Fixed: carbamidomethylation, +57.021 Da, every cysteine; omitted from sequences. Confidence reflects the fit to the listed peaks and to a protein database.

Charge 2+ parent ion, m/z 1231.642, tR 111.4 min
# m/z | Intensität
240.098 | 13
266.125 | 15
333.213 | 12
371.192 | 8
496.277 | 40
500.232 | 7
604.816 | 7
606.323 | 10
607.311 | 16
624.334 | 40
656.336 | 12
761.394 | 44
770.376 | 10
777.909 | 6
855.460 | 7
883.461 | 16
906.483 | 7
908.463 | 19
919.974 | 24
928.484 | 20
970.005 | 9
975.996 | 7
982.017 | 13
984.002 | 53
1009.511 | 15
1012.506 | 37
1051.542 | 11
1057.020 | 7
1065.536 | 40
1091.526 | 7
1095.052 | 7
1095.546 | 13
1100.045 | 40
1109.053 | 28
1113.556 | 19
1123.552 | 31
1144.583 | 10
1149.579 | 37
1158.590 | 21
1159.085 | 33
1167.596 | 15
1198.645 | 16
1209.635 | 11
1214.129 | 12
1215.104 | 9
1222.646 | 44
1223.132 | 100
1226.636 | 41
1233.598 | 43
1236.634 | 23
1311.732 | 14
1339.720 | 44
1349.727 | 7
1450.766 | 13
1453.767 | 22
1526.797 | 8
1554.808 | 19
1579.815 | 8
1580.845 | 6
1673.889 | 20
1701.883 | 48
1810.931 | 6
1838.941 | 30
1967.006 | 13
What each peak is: y3 +SVK 333.213 | y4 +Y 496.277 | y5 +Q 624.334 | y6 +H 761.394 | y7 +F 908.463 | y8 +T 1009.511 | y9 +N 1123.552 | y10 +I 1236.634 | y11 +I 1349.727 | y12 +T 1450.766 | y13 +E 1579.815 | y16^2+ +RNI 982.017 | b3 +[+42.0106]-SQL 371.192 | b4 +E 500.232 | b5 +R 656.336 | b6 +N 770.376 | b7 +I 883.461 | b8 +E 1012.506 | b9 +T 1113.556 | b10 +I 1226.636 | b11 +I 1339.720 | b12 +N 1453.767 | b13 +T 1554.808 | b13^2+ 777.909 | b14 +F 1701.883 | b15 +H 1838.941 | b15^2+ 919.974 | b16 +Q 1967.006 | b16^2+ 984.002 | b17^2+ +Y 1065.536 | b18^2+ +S 1109.053 | b19^2+ +V 1158.590 | y5-H2O 606.323 | y5-NH3 607.311 | b2-H2O 240.098 | b9-H2O 1095.546 | b10-H2O^2+ 604.816 | b17-NH3^2+ 1057.020 | b18-H2O^2+ 1100.045 | b19-H2O^2+ 1149.579 | a10 1198.645 | a11 1311.732 | a14 1673.889 | precursor-NH3^2+ 1223.132 | HQ internal 266.125 | b19^2+ iso1 1159.085
Peptide: [+42.0106]-SQLERNIETIINTFHQYSVK
Est. probability: 0.99
Alternatives: none
Molecular formula: C109H172N30O35 | Calculated monoisotopic mass: 2461.2601 Da | Backbone bonds with an ion: 17 of 19 | Source protein: Protein S100-A9 (S100A9, P06702) | Residues: 6-25 | Species: Homo sapiens | Residues whose order the peaks leave open: S1-L3

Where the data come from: The sample originates from Homo sapiens. Precursor fragmentation: HCD.